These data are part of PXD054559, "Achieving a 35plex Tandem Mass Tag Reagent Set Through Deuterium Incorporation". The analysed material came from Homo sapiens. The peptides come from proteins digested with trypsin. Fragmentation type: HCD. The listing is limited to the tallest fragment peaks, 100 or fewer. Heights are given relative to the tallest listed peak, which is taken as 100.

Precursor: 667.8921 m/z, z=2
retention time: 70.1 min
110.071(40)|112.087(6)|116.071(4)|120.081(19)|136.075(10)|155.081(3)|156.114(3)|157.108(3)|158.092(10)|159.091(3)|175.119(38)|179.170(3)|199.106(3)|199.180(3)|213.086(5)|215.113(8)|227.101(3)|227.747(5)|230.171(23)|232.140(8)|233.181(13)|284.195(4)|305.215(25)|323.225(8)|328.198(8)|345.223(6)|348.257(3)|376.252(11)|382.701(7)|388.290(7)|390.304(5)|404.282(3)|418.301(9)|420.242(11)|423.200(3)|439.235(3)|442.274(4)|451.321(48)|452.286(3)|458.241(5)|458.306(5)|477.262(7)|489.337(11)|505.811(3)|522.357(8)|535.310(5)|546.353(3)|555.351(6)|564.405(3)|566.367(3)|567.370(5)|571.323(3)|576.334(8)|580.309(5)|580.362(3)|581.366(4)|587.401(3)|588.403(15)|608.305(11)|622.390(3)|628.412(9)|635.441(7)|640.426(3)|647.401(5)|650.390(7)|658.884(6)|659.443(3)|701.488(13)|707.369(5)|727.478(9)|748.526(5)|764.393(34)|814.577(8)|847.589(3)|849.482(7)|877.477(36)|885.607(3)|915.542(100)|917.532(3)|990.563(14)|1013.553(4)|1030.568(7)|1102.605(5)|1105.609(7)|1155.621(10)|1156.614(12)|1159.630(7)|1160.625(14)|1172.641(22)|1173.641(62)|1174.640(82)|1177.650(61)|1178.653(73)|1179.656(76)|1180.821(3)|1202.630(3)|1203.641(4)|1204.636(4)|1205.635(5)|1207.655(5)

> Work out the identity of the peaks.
{"y(9)": 915.542, "y(1)": 175.119, "b(6)": 877.477, "b(5)": 764.393, "whole tag": 305.215, "b(7)": 990.563, "b(1)": 420.242, "b(3)": 608.305, "y(1)-NH3": 158.092, "y(6)": 628.412, "y(7)": 727.478, "y(2)-NH3": 215.113, "y(2)": 232.140, "y(3)-NH3": 328.198, "a(6)": 849.482, "b(2)": 477.262, "prec-H2O 2+": 658.884, "y(3)": 345.223, "immonium R-NH3": 112.087, "b(4)": 707.369, "a(3)": 580.309, "y(4)": 458.306, "int. GLI": 284.195, "y(1)-H2O": 157.108}

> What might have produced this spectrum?
(tmtpro)-DGMVGLIIGR
Match confidence: very strong

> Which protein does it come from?
Far upstream element-binding protein 2 (KHSRP, Q92945), residues 153 to 162.